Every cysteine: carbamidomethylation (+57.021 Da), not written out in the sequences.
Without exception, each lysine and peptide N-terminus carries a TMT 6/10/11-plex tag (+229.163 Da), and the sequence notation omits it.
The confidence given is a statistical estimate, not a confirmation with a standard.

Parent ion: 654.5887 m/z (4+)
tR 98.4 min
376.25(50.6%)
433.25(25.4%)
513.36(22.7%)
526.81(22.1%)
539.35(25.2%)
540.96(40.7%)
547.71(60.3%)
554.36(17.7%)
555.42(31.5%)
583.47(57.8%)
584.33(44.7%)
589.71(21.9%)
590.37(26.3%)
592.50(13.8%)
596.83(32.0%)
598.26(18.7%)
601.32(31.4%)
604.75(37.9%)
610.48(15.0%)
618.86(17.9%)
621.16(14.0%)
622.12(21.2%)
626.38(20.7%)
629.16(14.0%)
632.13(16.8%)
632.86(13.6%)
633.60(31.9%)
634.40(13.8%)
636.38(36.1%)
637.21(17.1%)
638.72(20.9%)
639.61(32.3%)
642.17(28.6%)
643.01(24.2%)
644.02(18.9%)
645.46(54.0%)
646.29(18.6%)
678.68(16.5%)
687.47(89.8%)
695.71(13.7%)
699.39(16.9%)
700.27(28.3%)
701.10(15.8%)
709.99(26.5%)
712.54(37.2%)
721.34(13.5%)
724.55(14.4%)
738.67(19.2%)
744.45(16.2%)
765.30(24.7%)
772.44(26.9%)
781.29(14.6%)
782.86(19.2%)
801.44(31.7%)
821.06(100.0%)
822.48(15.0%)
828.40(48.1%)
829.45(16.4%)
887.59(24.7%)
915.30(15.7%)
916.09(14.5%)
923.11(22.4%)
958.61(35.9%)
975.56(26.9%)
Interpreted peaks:
- 601.32: y4
- 700.27: y5
- 638.72: y11^2
- 687.47: y12^2
- 772.44: y14^2
- 821.06: y15^2
- 547.71: y15^3
- 596.83: y16^3
- 639.61: y17^3
- 699.39: b4
- 828.40: b5
- 975.56: b6
- 887.59: b14^2
- 923.11: b15^2
- 958.61: b16^2
- 701.10: y5 M+1
- 829.45: b5 M+1
Call: LLQDEFPGIPSPLDAAVECHR, carrying a sodium ion in place of a proton (+21.982 Da) at an undetermined site - tentative
Neutral mass: 2614.326 Da

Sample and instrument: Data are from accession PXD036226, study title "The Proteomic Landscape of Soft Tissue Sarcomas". The sample analysed here came from Homo sapiens. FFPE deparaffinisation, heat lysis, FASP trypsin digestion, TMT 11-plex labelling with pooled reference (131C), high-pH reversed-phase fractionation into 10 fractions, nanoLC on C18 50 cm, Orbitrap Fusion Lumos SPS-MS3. Conditions of this sample: material: formalin-fixed paraffin-embedded tumour tissue; clinical group: soft tissue sarcoma; mixed: 10 sarcoma patient samples plus pooled reference; fraction: high-pH fraction 04. Digestion protease: trypsin. Instrument: Orbitrap Fusion Lumos, CID. Fragments were measured at unit resolution, so match them within 0.5 m/z.